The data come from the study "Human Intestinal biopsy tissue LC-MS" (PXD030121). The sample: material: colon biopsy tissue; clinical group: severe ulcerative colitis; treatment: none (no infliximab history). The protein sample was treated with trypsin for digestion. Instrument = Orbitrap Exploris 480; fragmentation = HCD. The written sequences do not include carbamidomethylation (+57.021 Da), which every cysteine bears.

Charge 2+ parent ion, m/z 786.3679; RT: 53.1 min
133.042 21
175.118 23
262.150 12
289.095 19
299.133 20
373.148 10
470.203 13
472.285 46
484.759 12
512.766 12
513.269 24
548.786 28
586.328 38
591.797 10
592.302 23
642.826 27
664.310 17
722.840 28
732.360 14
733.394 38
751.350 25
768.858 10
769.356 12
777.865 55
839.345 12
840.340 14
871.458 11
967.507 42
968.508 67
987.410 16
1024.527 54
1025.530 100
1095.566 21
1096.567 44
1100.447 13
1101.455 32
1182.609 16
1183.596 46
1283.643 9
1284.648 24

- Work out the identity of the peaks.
  175.118 -> y1 +R, 262.150 -> y2 +S, 472.285 -> y4 +PL, 586.328 -> y5 +N, 733.394 -> y6 +F, 967.507 -> y8 +PH, 1024.527 -> y9 +G, 512.766 -> y9^2+, 1095.566 -> y10 +A, 591.797 -> y11^2+ +S, 1283.643 -> y12 +T, 289.095 -> b3 +AGC, 839.345 -> b9, 1100.447 -> b11 +FN, 133.042 -> C(cam) immonium

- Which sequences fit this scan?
  AGCTSAGPHFNPLSR
Probability correct: 99%

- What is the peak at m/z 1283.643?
  mz=1283.643; ion=y12; description=the last 12 residues (TSAGPHFNPLSR), charge 1+

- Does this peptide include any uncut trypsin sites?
  None were missed.